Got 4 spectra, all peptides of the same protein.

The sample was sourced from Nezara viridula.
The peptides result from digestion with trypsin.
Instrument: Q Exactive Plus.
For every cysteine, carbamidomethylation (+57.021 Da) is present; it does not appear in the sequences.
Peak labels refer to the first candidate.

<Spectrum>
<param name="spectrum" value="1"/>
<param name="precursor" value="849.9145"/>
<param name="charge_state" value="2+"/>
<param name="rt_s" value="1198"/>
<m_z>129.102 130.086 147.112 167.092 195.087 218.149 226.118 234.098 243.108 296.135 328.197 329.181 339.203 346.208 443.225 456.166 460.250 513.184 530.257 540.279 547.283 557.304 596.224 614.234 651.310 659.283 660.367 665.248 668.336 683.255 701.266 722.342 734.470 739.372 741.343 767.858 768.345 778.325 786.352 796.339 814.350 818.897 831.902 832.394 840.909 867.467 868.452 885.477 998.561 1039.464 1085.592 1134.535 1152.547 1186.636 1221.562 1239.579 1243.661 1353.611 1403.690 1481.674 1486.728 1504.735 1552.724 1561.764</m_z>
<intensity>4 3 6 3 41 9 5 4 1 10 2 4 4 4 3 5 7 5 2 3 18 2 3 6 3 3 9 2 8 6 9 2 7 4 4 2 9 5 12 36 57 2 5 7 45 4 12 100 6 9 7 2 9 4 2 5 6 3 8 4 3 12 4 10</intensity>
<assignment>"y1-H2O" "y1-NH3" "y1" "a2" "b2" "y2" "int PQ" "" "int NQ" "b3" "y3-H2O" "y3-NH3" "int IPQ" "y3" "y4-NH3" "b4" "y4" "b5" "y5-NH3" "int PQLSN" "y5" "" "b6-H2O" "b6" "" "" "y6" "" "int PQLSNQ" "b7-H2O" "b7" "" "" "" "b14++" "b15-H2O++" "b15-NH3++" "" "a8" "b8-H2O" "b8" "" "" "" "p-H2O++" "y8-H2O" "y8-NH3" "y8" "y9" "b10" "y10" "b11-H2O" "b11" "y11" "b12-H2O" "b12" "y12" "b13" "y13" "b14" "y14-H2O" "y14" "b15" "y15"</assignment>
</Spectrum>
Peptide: HGTCGTSIPQLSNQAK
Confidence: 0.99
Other contenders: none

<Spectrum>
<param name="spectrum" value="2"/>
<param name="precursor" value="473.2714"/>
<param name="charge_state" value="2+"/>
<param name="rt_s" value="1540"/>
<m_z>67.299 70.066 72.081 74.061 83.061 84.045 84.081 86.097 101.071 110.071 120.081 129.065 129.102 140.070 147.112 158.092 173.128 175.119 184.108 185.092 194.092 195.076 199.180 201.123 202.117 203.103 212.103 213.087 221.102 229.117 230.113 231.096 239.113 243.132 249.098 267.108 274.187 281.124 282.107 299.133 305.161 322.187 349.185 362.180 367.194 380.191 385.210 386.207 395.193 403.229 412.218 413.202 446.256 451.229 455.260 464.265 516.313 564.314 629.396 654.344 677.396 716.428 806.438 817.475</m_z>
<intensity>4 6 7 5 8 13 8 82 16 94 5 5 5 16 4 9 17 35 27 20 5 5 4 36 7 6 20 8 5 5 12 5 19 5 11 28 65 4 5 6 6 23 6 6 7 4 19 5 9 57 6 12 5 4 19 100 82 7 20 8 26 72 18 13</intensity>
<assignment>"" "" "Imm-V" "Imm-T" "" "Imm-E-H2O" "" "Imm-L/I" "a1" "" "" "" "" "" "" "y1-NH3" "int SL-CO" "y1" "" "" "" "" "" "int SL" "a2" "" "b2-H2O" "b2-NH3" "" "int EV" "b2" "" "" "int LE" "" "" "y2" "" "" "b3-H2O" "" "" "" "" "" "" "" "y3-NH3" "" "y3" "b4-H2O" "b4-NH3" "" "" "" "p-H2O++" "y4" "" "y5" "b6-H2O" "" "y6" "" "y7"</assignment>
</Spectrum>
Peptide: QTSLLEVR
Confidence: 0.99
Other contenders: none
Probable second peptide in the scan: HELIEFR [z=2] - 267.108 -> b2, 322.187 -> y2, 380.191 -> b3, 451.229 -> y3, 564.314 -> y4, 677.396 -> y5, 806.438 -> y6

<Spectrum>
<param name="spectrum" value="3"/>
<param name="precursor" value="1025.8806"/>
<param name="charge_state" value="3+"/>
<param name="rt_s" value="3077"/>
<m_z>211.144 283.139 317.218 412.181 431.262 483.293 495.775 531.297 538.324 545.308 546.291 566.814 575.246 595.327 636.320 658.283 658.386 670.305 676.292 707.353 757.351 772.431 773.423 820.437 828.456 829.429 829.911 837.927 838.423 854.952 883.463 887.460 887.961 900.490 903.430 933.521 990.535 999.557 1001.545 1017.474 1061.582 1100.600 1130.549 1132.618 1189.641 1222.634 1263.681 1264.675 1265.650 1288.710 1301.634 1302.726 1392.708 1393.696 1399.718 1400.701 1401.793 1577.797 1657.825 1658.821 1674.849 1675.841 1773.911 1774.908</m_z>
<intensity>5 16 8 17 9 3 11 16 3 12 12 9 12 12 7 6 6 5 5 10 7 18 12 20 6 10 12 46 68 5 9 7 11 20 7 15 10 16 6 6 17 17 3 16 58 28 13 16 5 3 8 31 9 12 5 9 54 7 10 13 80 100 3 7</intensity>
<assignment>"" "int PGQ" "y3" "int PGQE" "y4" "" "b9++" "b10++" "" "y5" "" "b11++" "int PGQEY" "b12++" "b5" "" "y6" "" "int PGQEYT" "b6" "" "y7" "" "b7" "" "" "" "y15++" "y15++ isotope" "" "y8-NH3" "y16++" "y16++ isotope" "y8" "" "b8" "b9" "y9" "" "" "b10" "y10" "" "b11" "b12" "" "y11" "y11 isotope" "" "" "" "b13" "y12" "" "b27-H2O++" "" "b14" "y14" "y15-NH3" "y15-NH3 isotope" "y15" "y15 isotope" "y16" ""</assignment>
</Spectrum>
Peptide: KYNMVAILGAAGIVPGQEYTVQNINNGIK
Confidence: 0.99
Other contenders: none

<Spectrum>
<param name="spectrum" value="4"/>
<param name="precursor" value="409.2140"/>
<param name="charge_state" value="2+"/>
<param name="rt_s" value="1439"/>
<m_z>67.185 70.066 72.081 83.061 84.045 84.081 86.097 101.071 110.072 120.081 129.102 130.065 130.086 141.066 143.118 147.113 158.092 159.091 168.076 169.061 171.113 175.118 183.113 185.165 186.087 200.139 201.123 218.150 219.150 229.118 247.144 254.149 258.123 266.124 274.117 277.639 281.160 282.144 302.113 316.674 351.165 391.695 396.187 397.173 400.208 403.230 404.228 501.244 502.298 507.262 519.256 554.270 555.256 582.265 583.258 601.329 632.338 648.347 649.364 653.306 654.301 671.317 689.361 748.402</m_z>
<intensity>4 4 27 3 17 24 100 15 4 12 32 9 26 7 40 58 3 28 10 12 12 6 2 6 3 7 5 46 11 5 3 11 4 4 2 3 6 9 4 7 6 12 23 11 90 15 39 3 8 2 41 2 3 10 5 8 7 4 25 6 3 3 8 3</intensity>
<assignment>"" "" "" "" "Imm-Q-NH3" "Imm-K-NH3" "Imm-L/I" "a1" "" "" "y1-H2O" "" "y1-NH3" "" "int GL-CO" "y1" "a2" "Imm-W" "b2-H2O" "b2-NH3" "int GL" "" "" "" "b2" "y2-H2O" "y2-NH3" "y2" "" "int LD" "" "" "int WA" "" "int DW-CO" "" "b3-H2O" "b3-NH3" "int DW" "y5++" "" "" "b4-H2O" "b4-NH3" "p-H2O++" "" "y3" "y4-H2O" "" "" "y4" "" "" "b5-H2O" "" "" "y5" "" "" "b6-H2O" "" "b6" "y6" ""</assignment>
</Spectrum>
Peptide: QGLDWAK
Confidence: 0.99
Other contenders: none

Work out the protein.
Uncharacterized protein (NEZAVI_LOCUS14726, A0A9P0MYA5).

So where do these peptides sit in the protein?
HGTCGTSIPQLSNQAK (121-136), QGLDWAK (140-146), KYNMVAILGAAGIVPGQEYTVQNINNGIK (147-175), QTSLLEVR (193-200).

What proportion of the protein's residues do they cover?
Coverage 25% (60/239 residues).